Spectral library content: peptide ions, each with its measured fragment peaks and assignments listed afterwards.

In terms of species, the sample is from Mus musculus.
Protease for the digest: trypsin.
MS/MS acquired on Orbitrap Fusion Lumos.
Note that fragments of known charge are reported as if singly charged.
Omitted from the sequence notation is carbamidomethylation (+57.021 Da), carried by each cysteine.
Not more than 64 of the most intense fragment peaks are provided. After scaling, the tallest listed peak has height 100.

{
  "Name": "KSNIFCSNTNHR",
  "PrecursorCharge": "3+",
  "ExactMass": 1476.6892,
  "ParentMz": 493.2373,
  "MZ": [110.071, 120.080, 129.102, 133.043, 147.113, 156.076, 173.128, 175.119, 178.292, 201.123, 202.081, 240.098, 256.164, 274.186, 312.176, 315.165, 384.151, 413.170, 419.179, 426.169, 426.217, 432.169, 436.174, 443.262, 447.174, 457.806, 460.741, 469.188, 474.753, 478.192, 487.231, 527.269, 540.276, 565.267, 586.296, 590.326, 630.309, 631.787, 637.316, 640.315, 641.309, 666.790, 680.293, 711.315, 713.380, 728.344, 750.356, 786.427, 807.341, 871.342, 881.341, 888.369, 907.358, 911.352, 925.368, 948.498, 967.438, 985.559, 1035.442, 1349.600, 1442.653, 1460.666, 1477.694, 1754.856],
  "I": [5, 8, 19, 4, 3, 4, 2, 9, 2, 1, 6, 2, 3, 5, 7, 2, 2, 2, 4, 9, 8, 3, 3, 7, 6, 6, 6, 7, 7, 12, 7, 8, 1, 1, 2, 9, 2, 3, 3, 2, 7, 4, 1, 4, 7, 21, 3, 10, 3, 2, 100, 15, 8, 46, 7, 2, 13, 36, 14, 13, 14, 52, 100, 4],
  "ion": ["immonium H", "immonium F", "", "immonium C(cam)", "", "", "", "y1", "", "", "", "", "", "", "y2", "internal SNI", "", "", "", "", "y3", "", "y7-NH3 2+", "b4", "", "", "", "", "", "", "prec-H2O 3+", "y4", "", "", "", "b5", "", "y10 2+", "", "", "y5", "y11-NH3 2+", "", "y6-NH3", "", "y6", "b6", "", "", "y7-NH3", "", "y7", "", "", "", "", "", "", "y8", "y11", "", "", "prec", ""]
}
Probability correct: 99%